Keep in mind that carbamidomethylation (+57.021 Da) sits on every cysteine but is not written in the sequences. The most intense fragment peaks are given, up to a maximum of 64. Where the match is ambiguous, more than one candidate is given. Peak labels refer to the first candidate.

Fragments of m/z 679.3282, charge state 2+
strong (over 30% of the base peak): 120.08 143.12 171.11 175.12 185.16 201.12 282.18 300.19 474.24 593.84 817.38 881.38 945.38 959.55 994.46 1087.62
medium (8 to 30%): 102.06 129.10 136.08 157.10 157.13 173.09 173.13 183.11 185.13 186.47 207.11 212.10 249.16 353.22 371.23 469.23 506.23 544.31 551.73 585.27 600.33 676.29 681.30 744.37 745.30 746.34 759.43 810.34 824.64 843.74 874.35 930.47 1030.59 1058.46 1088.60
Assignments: 175.12 [y1], 469.23 [y3], 745.30 [y5], 874.35 [y6], 945.38 [y7], 1058.46 [y8], 201.12 [b2], 300.19 [b3], 681.30 [y5-CH4SO], 810.34 [y6-CH4SO], 881.38 [y7-CH4SO], 994.46 [y8-CH4SO], 183.11 [b2-H2O], 282.18 [b3-H2O], 173.13 [a2], 371.23 [internal SVIA], 102.06 [immonium E], 120.08 [immonium F]
Call: LSVIAEM(ox)EFM(ox)R [99%]
Molecular formula: C58H96N14O19S2
Calculated monoisotopic mass: 1356.6418 Da
Precursor error: +0.1 ppm
Intensity explained: 46%
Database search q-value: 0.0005
Observed mass: 1356.642 Da
Order not fixed by the main ion series: L1-S2, M7-E8, F9-M10

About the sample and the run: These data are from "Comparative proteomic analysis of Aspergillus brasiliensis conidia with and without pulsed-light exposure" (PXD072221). In terms of species, the sample is from Aspergillus brasiliensis CBS 101740. Sample details: strain: CBS 101740; material: conidia; treatment: untreated control; dose: 0 J/cm2. Digestion enzyme: trypsin. For these measurements the instrument was Q Exactive HF.